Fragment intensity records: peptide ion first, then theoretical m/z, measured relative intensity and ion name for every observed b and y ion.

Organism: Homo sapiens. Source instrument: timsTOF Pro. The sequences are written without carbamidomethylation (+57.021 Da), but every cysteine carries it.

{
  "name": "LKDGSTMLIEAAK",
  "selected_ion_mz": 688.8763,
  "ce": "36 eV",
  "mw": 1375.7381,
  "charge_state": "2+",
  "x": [289.1870, 418.2296, 501.2667, 531.3137, 602.3144, 775.4382, 846.4390, 876.4859, 963.5179, 1020.5394, 1088.5657, 1135.5664, 1159.6028, 1230.6399],
  "intensity": [85, 58, 100, 92, 73, 48, 67, 39, 32, 83, 19, 51, 64, 23],
  "annotation": ["y3", "y4", "b5", "y5", "b6", "y7", "b8", "y8", "y9", "y10", "b10", "y11", "b11", "b12"]
}

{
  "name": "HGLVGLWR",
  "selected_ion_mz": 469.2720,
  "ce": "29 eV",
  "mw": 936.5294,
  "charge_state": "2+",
  "x": [308.1717, 464.2616, 531.3038, 577.3456, 630.3722, 743.4563, 763.4250, 800.4777],
  "intensity": [45, 44, 43, 33, 30, 26, 56, 100],
  "annotation": ["b3", "b5", "y4", "b6", "y5", "y6", "b7", "y7"]
}

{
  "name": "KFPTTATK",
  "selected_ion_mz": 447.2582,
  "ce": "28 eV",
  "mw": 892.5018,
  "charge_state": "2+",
  "x": [248.1605, 276.1707, 319.1976, 420.2453, 474.2711, 521.2930, 618.3457, 747.4036, 765.4141],
  "intensity": [78, 34, 57, 84, 92, 72, 100, 51, 81],
  "annotation": ["y2", "b2", "y3", "y4", "b4", "y5", "y6", "b7", "y7"]
}

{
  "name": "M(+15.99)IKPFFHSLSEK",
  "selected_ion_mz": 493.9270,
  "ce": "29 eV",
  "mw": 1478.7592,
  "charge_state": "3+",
  "x": [261.1267, 363.1874, 459.2387, 476.2715, 486.2745, 497.7533, 546.2797, 563.3035, 610.3271, 633.3429, 667.3341, 700.3624, 780.4113, 847.4308, 994.4993, 1004.5023, 1091.5520],
  "intensity": [74, 58, 49, 61, 10, 10, 100, 88, 43, 50, 55, 45, 37, 48, 34, 27, 27],
  "annotation": ["b2", "y3", "b7(2+)", "y4", "b4", "y8(2+)", "y9(2+)", "y5", "y10(2+)", "b5", "b11(2+)", "y6", "b6", "y7", "y8", "b8", "y9"]
}

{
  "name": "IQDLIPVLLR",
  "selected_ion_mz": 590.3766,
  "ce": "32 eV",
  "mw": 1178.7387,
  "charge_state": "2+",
  "x": [357.1768, 470.2609, 597.4083, 710.4923, 779.4662, 938.6033],
  "intensity": [34, 62, 67, 51, 7, 100],
  "annotation": ["b3", "b4", "y5", "y6", "b7", "y8"]
}

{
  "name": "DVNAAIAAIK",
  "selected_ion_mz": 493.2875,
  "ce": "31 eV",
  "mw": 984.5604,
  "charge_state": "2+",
  "x": [215.1026, 260.1969, 329.1456, 331.2340, 400.1827, 402.2711, 471.2198, 515.3552, 584.3038, 586.3923, 657.4294, 771.4723],
  "intensity": [43, 51, 43, 67, 33, 47, 30, 50, 36, 100, 87, 66],
  "annotation": ["b2", "y2", "b3", "y3", "b4", "y4", "b5", "y5", "b6", "y6", "y7", "y8"]
}

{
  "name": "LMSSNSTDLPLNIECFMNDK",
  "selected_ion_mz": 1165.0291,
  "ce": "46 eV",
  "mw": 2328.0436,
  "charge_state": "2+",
  "x": [507.2231, 533.2388, 620.2708, 654.2916, 721.3185, 836.3455, 943.3648, 949.4295, 1056.4489, 1170.4918, 1380.6287, 1386.6934],
  "intensity": [55, 93, 60, 91, 43, 41, 100, 80, 59, 75, 24, 8],
  "annotation": ["y4", "b5", "b6", "y5", "b7", "b8", "y7", "b9", "y8", "y9", "y11", "b13"]
}

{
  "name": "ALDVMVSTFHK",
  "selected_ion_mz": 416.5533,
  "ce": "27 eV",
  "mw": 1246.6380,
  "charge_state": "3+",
  "x": [284.1717, 300.1554, 399.2238, 425.2180, 431.2401, 474.7522, 530.2643, 532.2657, 532.2878, 619.3198, 718.3882, 849.4287, 948.4971, 1063.5240],
  "intensity": [70, 37, 20, 29, 50, 34, 14, 22, 45, 95, 100, 26, 10, 14],
  "annotation": ["y2", "b3", "b4", "y7(2+)", "y3", "y8(2+)", "b5", "y9(2+)", "y4", "y5", "y6", "y7", "y8", "y9"]
}

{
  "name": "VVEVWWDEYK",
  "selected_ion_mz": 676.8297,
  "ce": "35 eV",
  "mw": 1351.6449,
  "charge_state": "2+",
  "x": [328.1867, 427.2551, 554.2457, 740.3250, 926.4043, 1025.4727, 1154.5153, 1253.5837],
  "intensity": [55, 89, 51, 69, 60, 79, 100, 80],
  "annotation": ["b3", "b4", "y4", "y5", "y6", "y7", "y8", "y9"]
}

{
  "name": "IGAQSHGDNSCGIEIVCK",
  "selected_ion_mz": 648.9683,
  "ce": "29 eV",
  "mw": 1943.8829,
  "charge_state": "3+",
  "x": [307.1435, 381.2149, 406.2119, 440.6990, 519.2960, 592.7411, 594.2994, 648.3385, 713.8044, 761.4226, 818.4440, 880.3907, 916.4067, 967.4228, 1127.4535],
  "intensity": [100, 44, 74, 72, 72, 7, 35, 81, 72, 90, 60, 43, 74, 45, 35],
  "annotation": ["y2", "y6(2+)", "y3", "b9(2+)", "y4", "b12(2+)", "b6", "y5", "b14(2+)", "y6", "y7", "b9", "y17(2+)", "b10", "b11"]
}